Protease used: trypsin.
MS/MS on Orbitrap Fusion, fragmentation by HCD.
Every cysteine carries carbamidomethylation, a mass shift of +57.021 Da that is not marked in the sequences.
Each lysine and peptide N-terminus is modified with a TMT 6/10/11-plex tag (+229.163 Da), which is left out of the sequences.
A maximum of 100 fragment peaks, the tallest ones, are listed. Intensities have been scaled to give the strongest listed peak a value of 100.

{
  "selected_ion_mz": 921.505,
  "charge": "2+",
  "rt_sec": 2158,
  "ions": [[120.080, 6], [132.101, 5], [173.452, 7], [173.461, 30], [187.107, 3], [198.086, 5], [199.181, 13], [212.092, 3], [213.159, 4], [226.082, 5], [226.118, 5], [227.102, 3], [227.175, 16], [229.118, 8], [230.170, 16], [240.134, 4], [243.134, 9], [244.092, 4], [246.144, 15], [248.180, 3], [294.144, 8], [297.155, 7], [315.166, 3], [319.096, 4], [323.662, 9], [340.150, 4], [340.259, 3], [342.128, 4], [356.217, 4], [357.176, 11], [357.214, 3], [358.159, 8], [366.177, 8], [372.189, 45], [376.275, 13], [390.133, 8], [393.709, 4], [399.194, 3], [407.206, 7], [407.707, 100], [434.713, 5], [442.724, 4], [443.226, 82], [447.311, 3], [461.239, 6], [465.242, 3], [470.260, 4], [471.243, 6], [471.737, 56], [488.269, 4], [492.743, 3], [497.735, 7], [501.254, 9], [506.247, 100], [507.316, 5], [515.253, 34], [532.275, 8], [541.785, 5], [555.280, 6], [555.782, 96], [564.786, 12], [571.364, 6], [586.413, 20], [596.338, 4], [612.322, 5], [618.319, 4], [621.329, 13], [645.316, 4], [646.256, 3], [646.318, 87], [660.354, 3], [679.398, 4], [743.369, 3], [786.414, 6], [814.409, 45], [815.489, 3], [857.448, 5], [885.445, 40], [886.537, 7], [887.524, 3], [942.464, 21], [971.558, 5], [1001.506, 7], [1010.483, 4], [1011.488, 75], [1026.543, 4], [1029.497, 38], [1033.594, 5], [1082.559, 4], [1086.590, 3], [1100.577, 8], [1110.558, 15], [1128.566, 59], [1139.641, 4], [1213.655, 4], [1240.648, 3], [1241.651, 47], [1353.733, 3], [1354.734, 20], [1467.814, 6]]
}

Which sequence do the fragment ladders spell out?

The neutral mass is 1840.995 Da for the 2+ precursor at m/z 921.505.

y-ion series, C-terminus onward, starting at 19.018 (water plus a proton):
y1 132.101: +113.083 = L/I
y2 246.144: +114.043 = N
y4 488.269: +242.125 = perhaps E + L/I (order unknown)
Subtracting the last y ion from MH+: 1353.73 = an unassigned stretch

b-ion series, N-terminus onward, starting at 1.007 (a proton):
b2 461.239: +460.232 = perhaps A + C(+57.02), after taking off the terminal +229.16 (order unknown)
b3 532.275: +71.036 = A
b4 646.318: +114.043 = N
b5 743.369: +97.051 = P
b6 814.409: +71.040 = A
b7 885.445: +71.036 = A
b8 942.464: +57.019 = G
b9 1029.497: +87.033 = S
b10 1128.566: +99.069 = V
b11 1241.651: +113.085 = L/I
b12 1354.734: +113.083 = L/I
b13 1467.814: +113.080 = L/I
Last b -> MH+ - H2O (whole peptide): 356.18 = an unassigned stretch

Given the precursor mass, the b ion at 1467.814 and the y ion at 246.144 break bonds that are 129.05 apart: E

Sequence with mass gaps: [gap 460.232]ANPAAGSVLLLENL. Read L as L or I.

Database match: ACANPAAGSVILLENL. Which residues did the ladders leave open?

460.232 Da is [+229.1629]-AC[+57.0215], whose residues add up to 460.231.
The peptide's calculated mass is 1840.992 Da.

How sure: 99%
What each peak is: 132.101 (y1 +L) | 246.144 (y2 +N) | 488.269 (y4 +LE) | 461.239 (b2 +AC) | 532.275 (b3 +A) | 646.318 (b4 +N) | 743.369 (b5 +P) | 814.409 (b6 +A) | 885.445 (b7 +A) | 942.464 (b8 +G) | 1029.497 (b9 +S) | 1128.566 (b10 +V) | 1241.651 (b11 +I) | 1354.734 (b12 +L) | 1467.814 (b13 +L) | 229.118 (y2-NH3) | 357.176 (y3-H2O) | 358.159 (y3-NH3) | 470.260 (y4-H2O) | 471.243 (y4-NH3) | 443.226 (b2-H2O) | 1011.488 (b9-H2O) | 1110.558 (b10-H2O) | 618.319 (a4) | 786.414 (a6) | 857.448 (a7) | 1001.506 (a9) | 1100.577 (a10) | 1213.655 (a11) | 187.107 (internal SV) | 199.181 (internal IL-CO) | 213.159 (internal VI) | 226.082 (internal EN-H2O) | 227.175 (internal IL) | 240.134 (internal PAA) | 243.134 (internal LE) | 244.092 (internal EN) | 297.155 (internal PAAG) | 315.166 (internal AGSV) | 340.259 (internal ILL) | 356.217 (internal LLE) | 357.214 (internal GSVI) | 230.170 (whole tag)